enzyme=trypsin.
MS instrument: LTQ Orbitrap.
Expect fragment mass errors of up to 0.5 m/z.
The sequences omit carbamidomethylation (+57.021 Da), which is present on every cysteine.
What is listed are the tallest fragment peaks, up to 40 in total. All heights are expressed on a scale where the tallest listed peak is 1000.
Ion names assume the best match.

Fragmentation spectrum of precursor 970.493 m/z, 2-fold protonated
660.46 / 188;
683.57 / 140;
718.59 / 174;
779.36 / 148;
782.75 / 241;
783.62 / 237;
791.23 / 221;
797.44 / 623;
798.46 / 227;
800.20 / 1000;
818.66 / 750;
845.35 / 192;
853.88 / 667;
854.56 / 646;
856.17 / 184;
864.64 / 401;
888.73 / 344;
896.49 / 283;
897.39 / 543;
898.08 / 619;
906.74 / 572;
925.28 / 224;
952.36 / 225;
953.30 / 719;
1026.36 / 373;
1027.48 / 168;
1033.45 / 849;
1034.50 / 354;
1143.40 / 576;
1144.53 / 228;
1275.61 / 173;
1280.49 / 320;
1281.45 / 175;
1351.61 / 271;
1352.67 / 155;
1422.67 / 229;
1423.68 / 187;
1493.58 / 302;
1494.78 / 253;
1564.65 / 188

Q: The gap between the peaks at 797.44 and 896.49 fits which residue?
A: The step is 99.05; valine (V) has residue mass 99.07 and matches it.

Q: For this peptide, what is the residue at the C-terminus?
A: K = lysine.

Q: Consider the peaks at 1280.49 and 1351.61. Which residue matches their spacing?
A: The two peaks differ by 71.12; this matches alanine (A), residue mass 71.04.

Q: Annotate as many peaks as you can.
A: 660.46: y8, 718.59: y14(2+), 779.36: b6, 797.44: y9, 798.46: y9 iso1, 800.20: y15(2+), 853.88: b16(2+), 864.64: y16(2+), 896.49: y10, 897.39: b17(2+), 1026.36: b8-18, 1033.45: y11, 1034.50: y11 iso1, 1143.40: b9, 1144.53: b9 iso1, 1275.61: y13, 1280.49: b10, 1281.45: b10 iso1, 1351.61: b11, 1352.67: b11 iso1, 1422.67: b12, 1423.68: b12 iso1, 1493.58: b13, 1564.65: b14

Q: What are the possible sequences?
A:
#1 VIEYCNKHVHAAAAAASK, probability 0.99

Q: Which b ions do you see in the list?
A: b6, b9, b10, b11, b12, b13, b14, b16 and b17.